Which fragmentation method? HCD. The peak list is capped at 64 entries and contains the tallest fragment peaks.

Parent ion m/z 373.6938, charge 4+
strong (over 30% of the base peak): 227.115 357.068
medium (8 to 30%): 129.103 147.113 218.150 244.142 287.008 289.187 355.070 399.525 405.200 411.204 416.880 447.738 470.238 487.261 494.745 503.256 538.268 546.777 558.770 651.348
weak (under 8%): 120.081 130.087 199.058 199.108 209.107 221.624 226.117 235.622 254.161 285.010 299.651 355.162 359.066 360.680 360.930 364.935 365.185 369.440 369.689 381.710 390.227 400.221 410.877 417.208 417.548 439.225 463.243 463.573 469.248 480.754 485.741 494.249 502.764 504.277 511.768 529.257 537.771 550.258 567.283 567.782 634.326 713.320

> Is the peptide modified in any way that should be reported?
Modifications to report: none.

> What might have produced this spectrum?
SRPEQDKFSQAAK 99%

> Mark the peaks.
120.081 F immonium
129.103 y_1-H2O+
130.087 y_1-NH3+
147.113 y_1+
218.150 y_2+
227.115 b_2-NH3+
235.622 b_4++
244.142 b_2+
254.161 RP internal
289.187 y_3+
299.651 b_5++
355.162 PEQ internal
369.440 precursor-NH3++++
369.689 precursor-NH3++++ iso1
381.710 y_7-NH3++
390.227 y_7++
400.221 y_4-NH3+
416.880 y_11+++
439.225 y_8-NH3++
447.738 y_8++
470.238 b_4+
485.741 b_8-H2O++
494.745 b_8++
502.764 y_9-H2O++
503.256 y_9-NH3++
504.277 y_5+
511.768 y_9++
529.257 b_9-H2O++
538.268 b_9++
567.283 y_10-H2O++
567.782 y_10-NH3++
634.326 y_6-NH3+
651.348 y_6+
713.320 b_6+

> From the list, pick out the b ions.
b2, b4, b5, b6, b8 and b9.